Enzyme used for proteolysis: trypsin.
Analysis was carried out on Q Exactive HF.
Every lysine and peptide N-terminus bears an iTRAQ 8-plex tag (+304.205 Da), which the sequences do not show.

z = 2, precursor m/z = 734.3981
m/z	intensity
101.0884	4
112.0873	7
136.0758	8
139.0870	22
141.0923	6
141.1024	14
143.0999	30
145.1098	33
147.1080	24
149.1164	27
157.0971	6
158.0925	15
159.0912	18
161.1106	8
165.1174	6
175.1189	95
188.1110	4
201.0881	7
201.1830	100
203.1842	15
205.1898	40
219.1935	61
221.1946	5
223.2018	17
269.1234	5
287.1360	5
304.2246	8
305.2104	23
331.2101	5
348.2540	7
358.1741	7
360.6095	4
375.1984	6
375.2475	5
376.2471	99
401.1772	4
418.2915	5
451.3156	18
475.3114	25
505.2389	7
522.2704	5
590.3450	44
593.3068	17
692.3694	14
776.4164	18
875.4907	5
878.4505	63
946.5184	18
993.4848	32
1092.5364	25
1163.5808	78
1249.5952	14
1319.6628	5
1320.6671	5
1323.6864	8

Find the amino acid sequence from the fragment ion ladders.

In neutral form, the 2+ precursor at m/z 734.3981 has a mass of 1466.782 Da.

Start at 19.018 (water plus a proton) and follow the y series from the C-terminus:
y1 175.1189: +156.1011 = R
y3 375.1984: +200.0795 = a gap that may be A + E, or C + P (this step gives no order)
y4 522.2704: +147.0720 = F
y5 593.3068: +71.0364 = A
y6 692.3694: +99.0626 = V
y7 878.4505: +186.0811 = W
y8 993.4848: +115.0343 = D
y9 1092.5364: +99.0516 = V
Taking the last y ion from MH+ leaves 375.25 = A with the terminal +304.21

Series: b; read from: N-terminus; start: a proton (1.007):
b1 376.2471: +375.2398 = A with the terminal +304.21
b2 475.3114: +99.0643 = V
b3 590.3450: +115.0336 = D
b4 776.4164: +186.0714 = W
b5 875.4907: +99.0743 = V
b6 946.5184: +71.0277 = A

Combined: AVDWVAF<200.0795>R. These steps give only the mass of each gap.

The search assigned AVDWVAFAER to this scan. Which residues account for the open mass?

AE accounts for the 200.0795 gap (calc. 200.080).
The whole peptide comes to 1466.782 Da, against 1466.782 measured.

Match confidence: 0.99
Assigned peaks: 112.0873 imm. R-NH3, 158.0925 y1-NH3+, 159.0912 imm. W, 175.1189 y1+, 201.0881 int. AE, 287.1360 y2-NH3+, 305.2104 tag ion, 348.2540 a1+, 358.1741 y3-NH3+, 375.1984 y3+, 376.2471 b1+, 475.3114 b2+, 505.2389 y4-NH3+, 522.2704 y4+, 590.3450 b3+, 593.3068 y5+, 692.3694 y6+, 776.4164 b4+, 875.4907 b5+, 878.4505 y7+, 946.5184 b6+, 993.4848 y8+, 1092.5364 y9+